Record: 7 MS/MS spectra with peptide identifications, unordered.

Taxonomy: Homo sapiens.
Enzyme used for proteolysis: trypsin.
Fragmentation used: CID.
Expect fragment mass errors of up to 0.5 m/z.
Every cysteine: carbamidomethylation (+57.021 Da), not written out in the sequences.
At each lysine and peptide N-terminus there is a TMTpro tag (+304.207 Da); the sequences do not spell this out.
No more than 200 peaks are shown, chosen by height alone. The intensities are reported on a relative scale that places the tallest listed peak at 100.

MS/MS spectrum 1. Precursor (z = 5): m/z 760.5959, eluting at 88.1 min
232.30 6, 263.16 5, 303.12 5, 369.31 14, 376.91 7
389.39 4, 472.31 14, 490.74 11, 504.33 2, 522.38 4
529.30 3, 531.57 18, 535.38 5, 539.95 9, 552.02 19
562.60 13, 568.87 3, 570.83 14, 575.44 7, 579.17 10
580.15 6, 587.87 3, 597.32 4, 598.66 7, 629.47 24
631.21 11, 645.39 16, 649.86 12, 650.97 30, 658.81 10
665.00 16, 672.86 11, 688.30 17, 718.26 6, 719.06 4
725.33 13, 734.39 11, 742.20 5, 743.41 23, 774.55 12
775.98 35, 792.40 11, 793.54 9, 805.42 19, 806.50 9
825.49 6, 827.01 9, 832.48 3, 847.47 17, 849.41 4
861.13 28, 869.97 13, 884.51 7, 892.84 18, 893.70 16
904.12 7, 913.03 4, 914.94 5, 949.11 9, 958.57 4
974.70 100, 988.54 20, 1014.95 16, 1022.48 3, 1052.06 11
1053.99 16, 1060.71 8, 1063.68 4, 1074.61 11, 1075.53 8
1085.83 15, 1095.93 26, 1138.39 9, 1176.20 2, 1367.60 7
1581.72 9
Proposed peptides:
1) KPNIINFDTSLPTSHTYLGADMEEFHGR (secure, 99%)
Calculated monoisotopic mass: 3797.9332 Da; Intensity explained: 26%; Cleavages seen: 9 of 27; From protein: Protein cereblon (CRBN, Q96SW2); Residues whose order the peaks leave open: K1-I4, N6-D8, S10-L11, P12-Y17, L18-M22, E24-H26, G27-R28
Ion assignments:
ion	m/z
y2	232.30
y5	645.39
y6	774.55
y11^2	631.21
y17^2	974.70
y19^2	1074.61
b4^2	531.57
b5^2	587.87
b8^2	775.98
y3 or b1^2	369.31
b10^2 or y23-H2O^3	869.97

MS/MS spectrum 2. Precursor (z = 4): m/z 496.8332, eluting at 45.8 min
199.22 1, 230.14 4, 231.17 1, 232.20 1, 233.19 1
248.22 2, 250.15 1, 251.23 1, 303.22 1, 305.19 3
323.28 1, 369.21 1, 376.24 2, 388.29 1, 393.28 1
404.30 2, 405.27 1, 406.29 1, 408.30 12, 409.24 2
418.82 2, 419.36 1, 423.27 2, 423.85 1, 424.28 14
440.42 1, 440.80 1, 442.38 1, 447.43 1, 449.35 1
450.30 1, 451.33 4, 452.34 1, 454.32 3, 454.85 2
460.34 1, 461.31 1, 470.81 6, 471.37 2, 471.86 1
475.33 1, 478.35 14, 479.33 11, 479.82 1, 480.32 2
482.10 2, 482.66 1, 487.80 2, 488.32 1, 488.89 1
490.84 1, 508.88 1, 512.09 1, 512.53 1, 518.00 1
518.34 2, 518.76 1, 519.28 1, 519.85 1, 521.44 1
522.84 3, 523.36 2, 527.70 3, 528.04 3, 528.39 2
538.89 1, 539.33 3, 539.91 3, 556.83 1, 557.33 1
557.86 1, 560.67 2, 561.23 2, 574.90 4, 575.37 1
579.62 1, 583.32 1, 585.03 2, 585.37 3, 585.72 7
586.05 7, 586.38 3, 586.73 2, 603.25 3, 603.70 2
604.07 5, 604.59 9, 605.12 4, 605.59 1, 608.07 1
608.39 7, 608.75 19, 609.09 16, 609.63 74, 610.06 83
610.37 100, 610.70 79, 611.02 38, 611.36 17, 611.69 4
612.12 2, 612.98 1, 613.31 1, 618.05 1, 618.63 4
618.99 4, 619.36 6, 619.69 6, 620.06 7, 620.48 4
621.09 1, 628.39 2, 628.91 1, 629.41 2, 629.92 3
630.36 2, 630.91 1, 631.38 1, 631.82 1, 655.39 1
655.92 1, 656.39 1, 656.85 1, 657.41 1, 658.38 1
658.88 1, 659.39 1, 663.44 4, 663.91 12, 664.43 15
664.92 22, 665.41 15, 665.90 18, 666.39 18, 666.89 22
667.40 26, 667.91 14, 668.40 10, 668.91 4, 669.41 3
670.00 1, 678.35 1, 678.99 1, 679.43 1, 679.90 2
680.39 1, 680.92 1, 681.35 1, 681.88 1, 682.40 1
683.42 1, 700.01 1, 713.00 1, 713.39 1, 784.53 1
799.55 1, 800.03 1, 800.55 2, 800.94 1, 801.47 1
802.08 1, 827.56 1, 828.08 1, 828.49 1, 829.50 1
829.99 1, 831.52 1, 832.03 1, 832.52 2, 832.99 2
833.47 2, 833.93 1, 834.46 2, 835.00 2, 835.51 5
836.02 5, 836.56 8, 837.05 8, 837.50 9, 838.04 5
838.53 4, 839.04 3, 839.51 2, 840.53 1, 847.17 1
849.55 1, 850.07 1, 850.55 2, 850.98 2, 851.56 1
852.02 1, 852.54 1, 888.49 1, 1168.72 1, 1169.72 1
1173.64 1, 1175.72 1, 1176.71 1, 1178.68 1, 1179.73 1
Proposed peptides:
1) VKAHGKK (probable, 90%)
Calculated monoisotopic mass: 1983.3099 Da; Intensity explained: 3%; Cleavages seen: 5 of 6; Residues whose order the peaks leave open: G5-K6
Ion assignments:
ion	m/z
y1	451.33
y4^2	539.33
y5^2	574.90
b1	404.30
b2	836.56
b4^2	522.84
b1 13C	405.27
y1 13C	452.34

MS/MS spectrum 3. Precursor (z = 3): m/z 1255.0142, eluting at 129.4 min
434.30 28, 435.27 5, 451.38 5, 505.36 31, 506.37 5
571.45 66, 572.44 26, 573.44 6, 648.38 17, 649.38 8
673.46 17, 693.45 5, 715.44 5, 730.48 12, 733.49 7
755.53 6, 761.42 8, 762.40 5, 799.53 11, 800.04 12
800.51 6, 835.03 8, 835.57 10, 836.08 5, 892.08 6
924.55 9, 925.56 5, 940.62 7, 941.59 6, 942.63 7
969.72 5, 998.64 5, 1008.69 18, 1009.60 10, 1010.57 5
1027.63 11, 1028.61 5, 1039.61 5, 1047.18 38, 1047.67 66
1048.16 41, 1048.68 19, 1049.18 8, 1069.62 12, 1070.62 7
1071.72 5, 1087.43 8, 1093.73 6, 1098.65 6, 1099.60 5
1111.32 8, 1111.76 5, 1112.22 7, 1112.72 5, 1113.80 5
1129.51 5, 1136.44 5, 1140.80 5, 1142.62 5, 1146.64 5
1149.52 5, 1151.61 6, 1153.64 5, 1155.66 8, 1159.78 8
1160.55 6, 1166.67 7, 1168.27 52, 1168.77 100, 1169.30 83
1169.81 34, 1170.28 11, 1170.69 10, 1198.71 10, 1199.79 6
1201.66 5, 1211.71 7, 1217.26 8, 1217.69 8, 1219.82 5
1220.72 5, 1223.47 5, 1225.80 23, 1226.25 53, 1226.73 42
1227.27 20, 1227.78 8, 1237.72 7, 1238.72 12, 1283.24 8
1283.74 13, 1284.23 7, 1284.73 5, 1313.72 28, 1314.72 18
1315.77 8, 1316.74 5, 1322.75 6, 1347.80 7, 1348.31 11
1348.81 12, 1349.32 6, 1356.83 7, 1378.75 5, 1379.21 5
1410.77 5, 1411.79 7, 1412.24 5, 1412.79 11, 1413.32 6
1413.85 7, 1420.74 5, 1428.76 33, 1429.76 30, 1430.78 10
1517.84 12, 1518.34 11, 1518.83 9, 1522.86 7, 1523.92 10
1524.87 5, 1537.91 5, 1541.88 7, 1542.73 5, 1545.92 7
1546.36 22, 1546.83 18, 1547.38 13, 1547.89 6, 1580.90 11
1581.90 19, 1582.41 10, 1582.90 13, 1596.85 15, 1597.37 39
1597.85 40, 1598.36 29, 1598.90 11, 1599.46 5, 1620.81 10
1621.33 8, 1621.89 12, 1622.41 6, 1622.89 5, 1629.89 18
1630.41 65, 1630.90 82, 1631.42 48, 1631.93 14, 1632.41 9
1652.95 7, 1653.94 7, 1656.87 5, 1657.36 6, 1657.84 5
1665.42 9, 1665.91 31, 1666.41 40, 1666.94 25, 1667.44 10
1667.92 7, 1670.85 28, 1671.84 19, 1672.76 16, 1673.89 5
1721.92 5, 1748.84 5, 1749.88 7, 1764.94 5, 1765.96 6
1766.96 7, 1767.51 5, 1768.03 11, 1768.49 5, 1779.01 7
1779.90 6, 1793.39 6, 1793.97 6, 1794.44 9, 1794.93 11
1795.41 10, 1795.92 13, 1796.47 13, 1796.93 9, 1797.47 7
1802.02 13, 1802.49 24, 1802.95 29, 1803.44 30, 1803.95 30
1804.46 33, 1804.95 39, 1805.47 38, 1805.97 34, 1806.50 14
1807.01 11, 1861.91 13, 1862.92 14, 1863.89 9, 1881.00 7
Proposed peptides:
1) EAPAGPLEEDDLEPLTLAPAPAPRPPQDLIGLR (secure, 99%)
Calculated monoisotopic mass: 3762.0164 Da; Intensity explained: 25%; Cleavages seen: 18 of 32; From protein: Symplekin (SYMPK, Q92797); Residues whose order the peaks leave open: P3-A4, P6-L7, T16-L17, P19-R24, P25-D28, L29-L32
Ion assignments:
ion	m/z
y5	571.45
y9	1008.69
y15	1597.85
y19^2	998.64
y20^2	1047.18
y21^2	1111.76
y22^2	1168.27
y23^2	1225.80
y25^2	1347.80
y29^2	1545.92
y31^2	1629.89
y32^2	1665.42
b1	434.30
b2	505.36
b4	673.46
b5	730.48
b7	940.62
b8	1069.62
b9	1198.71
b10	1313.72
b11	1428.76
b12	1541.88
b13	1670.85
b14	1768.03
b15	1881.00
b17^2	1048.16
b28^2	1596.85
b32^2	1794.93
y15-NH3	1580.90
b11-H2O	1410.77
y15^2 or a6	799.53
b1 13C	435.27
b2 13C	506.37
y5 13C	572.44
y9 13C	1009.60
b8 13C	1070.62
b9 13C	1199.79
b10 13C	1314.72
b12 13C	1542.73
b13 13C	1671.84

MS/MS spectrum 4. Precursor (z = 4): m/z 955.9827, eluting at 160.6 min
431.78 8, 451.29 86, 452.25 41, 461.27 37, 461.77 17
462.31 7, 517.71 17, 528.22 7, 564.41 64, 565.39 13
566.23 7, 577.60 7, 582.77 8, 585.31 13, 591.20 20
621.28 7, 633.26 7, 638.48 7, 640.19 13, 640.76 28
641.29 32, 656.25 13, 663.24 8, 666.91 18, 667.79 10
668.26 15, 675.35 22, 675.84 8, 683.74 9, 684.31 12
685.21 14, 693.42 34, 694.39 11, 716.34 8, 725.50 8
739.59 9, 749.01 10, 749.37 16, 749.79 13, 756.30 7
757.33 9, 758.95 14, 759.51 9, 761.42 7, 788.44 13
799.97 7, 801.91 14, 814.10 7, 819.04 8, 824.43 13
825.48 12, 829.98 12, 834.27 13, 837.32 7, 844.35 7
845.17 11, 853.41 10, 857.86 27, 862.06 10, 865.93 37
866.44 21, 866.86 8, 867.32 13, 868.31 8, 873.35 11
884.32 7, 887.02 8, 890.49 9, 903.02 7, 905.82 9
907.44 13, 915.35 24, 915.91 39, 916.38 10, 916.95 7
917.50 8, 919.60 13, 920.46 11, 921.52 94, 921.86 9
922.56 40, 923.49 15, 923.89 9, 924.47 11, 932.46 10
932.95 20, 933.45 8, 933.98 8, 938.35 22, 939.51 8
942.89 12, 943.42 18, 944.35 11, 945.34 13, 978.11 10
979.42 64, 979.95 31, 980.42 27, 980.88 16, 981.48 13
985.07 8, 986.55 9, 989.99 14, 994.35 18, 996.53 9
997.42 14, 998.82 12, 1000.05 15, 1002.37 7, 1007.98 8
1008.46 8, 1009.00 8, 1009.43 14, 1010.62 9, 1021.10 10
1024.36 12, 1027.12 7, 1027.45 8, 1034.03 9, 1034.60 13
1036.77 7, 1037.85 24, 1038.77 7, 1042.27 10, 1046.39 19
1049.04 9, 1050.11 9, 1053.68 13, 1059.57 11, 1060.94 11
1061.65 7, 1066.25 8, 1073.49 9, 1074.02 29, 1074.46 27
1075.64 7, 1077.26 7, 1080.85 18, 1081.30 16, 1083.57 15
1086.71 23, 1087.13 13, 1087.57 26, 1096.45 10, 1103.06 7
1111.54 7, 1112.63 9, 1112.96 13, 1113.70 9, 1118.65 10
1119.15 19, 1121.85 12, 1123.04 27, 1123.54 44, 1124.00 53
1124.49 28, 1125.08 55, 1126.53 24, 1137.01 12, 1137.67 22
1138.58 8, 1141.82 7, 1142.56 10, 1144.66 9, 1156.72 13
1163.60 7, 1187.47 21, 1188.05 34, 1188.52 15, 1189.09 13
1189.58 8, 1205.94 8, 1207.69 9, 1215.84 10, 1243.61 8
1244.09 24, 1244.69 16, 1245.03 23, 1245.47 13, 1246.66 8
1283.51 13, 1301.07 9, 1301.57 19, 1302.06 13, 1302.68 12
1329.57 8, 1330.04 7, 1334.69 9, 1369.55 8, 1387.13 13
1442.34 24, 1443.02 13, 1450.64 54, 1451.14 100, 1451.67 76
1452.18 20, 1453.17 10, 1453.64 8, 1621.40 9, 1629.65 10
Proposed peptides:
1) HGFESGDFVSFSEVQGMVELNGNQPMEIK (secure, 99%)
Calculated monoisotopic mass: 3819.8733 Da; Intensity explained: 26%; Cleavages seen: 17 of 28; From protein: Ubiquitin-like modifier-activating enzyme 1 (UBA1, P22314); Residues whose order the peaks leave open: H1-G6, F8-V9, S10-E13, E19-L20, N23-Q24
Ion assignments:
ion	m/z
y1	451.29
y2	564.41
y3	693.42
y4	824.43
y5	921.52
y5^2	461.27
y9	1334.69
y14^2	932.46
y15^2	996.53
y23^2	1451.67
b7	1034.60
b9^2	641.29
b13^2	865.93
b14^2	915.91
b15^2	979.42
b16^2	1007.98
b17^2	1073.49
b18^2	1123.04
b20^2	1244.09
b21^2	1301.07
b22^2	1329.57
b24^2	1451.14
b5-H2O	844.35
y2 13C	565.39
y3 13C	694.39

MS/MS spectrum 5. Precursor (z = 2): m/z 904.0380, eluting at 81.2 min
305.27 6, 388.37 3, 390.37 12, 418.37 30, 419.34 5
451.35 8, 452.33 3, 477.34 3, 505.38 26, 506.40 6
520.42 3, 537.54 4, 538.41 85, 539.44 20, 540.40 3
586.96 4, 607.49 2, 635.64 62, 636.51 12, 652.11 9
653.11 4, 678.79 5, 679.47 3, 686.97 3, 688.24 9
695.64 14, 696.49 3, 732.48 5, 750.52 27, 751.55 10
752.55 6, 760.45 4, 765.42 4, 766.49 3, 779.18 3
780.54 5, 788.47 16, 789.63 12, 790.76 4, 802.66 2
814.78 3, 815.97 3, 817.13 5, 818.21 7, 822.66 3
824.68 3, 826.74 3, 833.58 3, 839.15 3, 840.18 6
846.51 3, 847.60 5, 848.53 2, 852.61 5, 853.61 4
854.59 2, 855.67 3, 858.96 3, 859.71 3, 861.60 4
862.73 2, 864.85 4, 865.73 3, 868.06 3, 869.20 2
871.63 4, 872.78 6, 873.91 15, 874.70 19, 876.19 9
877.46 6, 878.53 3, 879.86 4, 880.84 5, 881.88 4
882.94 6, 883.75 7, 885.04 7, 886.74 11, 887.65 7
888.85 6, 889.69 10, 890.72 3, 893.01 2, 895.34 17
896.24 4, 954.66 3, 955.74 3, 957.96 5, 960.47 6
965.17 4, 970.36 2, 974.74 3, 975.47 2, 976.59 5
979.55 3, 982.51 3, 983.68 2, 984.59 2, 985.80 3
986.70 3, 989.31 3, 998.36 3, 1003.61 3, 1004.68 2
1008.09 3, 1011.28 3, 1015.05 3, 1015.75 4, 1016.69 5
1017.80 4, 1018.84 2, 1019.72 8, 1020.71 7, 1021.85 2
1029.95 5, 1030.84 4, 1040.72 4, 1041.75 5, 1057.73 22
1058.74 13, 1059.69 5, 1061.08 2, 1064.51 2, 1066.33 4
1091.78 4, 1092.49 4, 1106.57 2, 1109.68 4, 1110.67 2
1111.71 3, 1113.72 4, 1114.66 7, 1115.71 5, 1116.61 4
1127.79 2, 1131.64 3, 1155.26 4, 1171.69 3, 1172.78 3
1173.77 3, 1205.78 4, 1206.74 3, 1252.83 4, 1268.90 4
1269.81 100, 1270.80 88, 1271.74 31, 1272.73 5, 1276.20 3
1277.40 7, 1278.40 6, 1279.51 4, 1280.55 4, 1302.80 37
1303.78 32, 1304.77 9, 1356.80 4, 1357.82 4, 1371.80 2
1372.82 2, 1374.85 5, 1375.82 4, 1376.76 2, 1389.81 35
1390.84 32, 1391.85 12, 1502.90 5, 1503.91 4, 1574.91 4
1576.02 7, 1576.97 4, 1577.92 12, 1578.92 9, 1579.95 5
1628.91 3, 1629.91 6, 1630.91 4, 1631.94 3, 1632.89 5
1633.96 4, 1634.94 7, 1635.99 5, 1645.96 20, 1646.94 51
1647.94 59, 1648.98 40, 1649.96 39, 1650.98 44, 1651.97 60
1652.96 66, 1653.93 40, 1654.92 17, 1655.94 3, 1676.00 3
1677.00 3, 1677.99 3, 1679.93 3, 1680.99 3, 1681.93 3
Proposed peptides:
1) LSPWIRPDSK (probable, 95%)
Calculated monoisotopic mass: 1806.0649 Da; Intensity explained: 39%; Cleavages seen: 7 of 9; From protein: Protein arginine N-methyltransferase 5 (PRMT5, O14744); Residues whose order the peaks leave open: I5-R6, P7-D8
Ion assignments:
ion	m/z
y1	451.35
y2	538.41
y4	750.52
y6	1019.72
y7	1205.78
y8	1302.80
y8^2	652.11
y9	1389.81
y9^2	695.64
b1	418.37
b2	505.38
b4	788.47
b6	1057.73
b8	1269.81
b8^2	635.64
b9	1356.80
y4-H2O	732.48
y9-H2O	1371.80
y9-NH3	1372.82
b6-NH3	1040.72
a1	390.37
p-H2O^2	895.34
b1 13C	419.34
y1 13C	452.33
b2 13C	506.40
y2 13C	539.44
y4 13C	751.55
b6 13C	1058.74
y7 13C	1206.74
b8 13C	1270.80
y8 13C	1303.78
b9 13C	1357.82
y9 13C	1390.84

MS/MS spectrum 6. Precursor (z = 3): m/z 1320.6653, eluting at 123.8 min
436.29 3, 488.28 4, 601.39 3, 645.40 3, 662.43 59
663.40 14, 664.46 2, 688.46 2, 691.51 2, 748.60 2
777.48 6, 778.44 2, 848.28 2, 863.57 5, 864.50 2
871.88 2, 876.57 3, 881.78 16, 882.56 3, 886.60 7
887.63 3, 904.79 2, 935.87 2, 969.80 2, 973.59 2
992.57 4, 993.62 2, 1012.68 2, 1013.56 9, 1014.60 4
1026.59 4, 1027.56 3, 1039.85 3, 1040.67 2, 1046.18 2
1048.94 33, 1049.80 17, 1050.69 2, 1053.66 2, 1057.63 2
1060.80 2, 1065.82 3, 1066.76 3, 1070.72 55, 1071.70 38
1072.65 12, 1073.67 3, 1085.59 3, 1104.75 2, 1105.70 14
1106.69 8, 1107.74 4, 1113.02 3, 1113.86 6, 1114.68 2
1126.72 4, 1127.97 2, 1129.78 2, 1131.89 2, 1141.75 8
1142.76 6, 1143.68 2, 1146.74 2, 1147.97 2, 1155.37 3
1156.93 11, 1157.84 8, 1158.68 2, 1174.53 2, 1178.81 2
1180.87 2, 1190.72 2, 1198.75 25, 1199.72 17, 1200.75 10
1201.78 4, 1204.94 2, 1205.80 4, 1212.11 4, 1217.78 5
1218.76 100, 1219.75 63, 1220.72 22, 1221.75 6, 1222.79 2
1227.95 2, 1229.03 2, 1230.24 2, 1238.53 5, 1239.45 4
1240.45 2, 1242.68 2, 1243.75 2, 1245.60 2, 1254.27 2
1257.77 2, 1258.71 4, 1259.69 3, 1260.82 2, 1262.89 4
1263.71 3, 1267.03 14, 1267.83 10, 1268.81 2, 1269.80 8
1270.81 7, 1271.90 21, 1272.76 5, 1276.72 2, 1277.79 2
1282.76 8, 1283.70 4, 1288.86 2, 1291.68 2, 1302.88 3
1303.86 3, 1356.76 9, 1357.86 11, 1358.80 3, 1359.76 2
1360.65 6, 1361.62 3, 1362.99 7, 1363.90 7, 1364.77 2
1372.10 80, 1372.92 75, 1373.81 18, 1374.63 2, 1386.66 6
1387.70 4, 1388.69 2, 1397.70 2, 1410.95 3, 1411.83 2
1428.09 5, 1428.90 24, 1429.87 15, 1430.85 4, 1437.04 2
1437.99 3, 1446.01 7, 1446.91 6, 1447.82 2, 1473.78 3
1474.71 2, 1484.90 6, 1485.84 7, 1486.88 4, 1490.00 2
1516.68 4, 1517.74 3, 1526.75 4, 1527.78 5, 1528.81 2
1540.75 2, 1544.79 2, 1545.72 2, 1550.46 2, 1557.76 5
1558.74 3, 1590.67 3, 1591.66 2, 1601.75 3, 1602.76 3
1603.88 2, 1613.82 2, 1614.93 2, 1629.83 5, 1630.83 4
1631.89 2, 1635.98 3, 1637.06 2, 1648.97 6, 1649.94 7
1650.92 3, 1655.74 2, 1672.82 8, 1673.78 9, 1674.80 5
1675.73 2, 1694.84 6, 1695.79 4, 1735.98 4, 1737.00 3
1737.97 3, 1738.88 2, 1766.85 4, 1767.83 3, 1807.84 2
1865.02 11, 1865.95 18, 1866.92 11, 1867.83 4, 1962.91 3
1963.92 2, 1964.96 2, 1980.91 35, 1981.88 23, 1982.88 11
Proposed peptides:
1) EGSLGDELLPLGYSEPEQQEGASAGAPSPTLELASR (probable, 90%)
Calculated monoisotopic mass: 3958.9608 Da; Intensity explained: 41%; Cleavages seen: 16 of 35; From protein: BTB/POZ domain-containing protein KCTD12 (KCTD12, Q96CX2); Residues whose order the peaks leave open: E1-L4, G5-D6, P10-L11, G12-Y13, P16-Q19, E20-A22, P27-S28, P29-R36
Ion assignments:
ion	m/z
y8	886.60
y10	1070.72
y11	1141.75
y12	1198.75
y13	1269.80
y14	1356.76
y17	1613.82
y21^2	1048.94
y23^2	1156.93
y27^2	1372.10
b4	691.51
b6	863.57
b7	992.57
b8	1105.70
b9	1218.76
b11	1428.90
b13	1648.97
b14	1735.98
b15	1865.02
y25^2 or b21^2	1267.03
b6 13C	864.50
y8 13C	887.63
b7 13C	993.62
y10 13C	1071.70
b8 13C	1106.69
y11 13C	1142.76
y12 13C	1199.72
b9 13C	1219.75
y13 13C	1270.81
b11 13C	1429.87
y17 13C	1614.93
b13 13C	1649.94
b14 13C	1737.00

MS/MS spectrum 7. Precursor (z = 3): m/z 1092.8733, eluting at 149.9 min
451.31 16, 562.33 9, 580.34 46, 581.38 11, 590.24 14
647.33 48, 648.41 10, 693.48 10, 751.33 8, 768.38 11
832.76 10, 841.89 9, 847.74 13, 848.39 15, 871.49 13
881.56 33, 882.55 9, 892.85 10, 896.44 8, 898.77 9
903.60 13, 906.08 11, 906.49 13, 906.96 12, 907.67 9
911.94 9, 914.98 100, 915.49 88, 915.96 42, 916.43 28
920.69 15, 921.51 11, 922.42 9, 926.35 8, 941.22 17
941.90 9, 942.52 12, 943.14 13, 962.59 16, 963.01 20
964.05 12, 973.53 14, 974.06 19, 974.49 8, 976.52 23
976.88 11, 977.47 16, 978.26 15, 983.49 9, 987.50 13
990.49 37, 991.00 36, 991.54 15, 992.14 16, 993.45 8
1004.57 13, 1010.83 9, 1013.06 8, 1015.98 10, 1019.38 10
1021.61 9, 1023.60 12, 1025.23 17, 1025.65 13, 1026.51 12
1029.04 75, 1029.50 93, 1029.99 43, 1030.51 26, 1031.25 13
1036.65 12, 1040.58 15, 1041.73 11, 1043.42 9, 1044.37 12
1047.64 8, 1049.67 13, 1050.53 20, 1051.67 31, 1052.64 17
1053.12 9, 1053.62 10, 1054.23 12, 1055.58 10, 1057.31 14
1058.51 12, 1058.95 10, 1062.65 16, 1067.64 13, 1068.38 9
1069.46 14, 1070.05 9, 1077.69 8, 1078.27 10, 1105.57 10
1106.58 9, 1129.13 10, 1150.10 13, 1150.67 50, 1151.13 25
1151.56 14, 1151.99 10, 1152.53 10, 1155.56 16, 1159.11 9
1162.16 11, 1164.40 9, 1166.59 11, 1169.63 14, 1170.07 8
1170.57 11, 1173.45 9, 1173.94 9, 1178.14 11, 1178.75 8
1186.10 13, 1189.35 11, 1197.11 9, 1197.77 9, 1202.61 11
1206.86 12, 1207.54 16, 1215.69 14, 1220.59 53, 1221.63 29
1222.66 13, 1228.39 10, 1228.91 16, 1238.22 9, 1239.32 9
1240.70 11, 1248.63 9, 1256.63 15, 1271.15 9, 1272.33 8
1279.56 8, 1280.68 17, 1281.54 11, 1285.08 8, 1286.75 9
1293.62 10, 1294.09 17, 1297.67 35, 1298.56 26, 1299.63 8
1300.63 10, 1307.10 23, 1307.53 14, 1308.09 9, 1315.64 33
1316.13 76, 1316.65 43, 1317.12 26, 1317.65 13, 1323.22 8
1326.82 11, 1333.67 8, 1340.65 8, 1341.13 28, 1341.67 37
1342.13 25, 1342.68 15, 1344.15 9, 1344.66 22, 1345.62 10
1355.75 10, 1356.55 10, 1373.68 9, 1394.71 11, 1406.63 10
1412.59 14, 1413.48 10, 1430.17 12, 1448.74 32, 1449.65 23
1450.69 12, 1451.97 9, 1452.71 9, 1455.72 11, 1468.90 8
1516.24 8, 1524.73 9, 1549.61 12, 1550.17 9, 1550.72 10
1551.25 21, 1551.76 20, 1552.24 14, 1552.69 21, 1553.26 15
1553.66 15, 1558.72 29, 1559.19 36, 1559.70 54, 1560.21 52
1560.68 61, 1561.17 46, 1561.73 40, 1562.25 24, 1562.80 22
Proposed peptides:
1) NLDSLEEDLDFLRDQFTTTEVNMAR (probable, 90%)
Calculated monoisotopic mass: 3275.5941 Da; Intensity explained: 19%; Cleavages seen: 12 of 24; From protein: Prefoldin subunit 3 (VBP1, P61758); Residues whose order the peaks leave open: N1-D3, S4-L5, F11-R13, F16-T17, T18-E20, V21-R25
Ion assignments:
ion	m/z
y5	590.24
y10	1169.63
y11	1297.67
y12	1412.59
y15^2	914.98
y17^2	1029.50
y19^2	1151.13
y20^2	1215.69
y22^2	1315.64
b3	647.33
b6	976.52
b7	1105.57
b8	1220.59
b9	1333.67
b10	1448.74
b14^2	990.49
b17^2	1178.75
b3 13C	648.41
b8 13C	1221.63
y11 13C	1298.56
y12 13C	1413.48
b10 13C	1449.65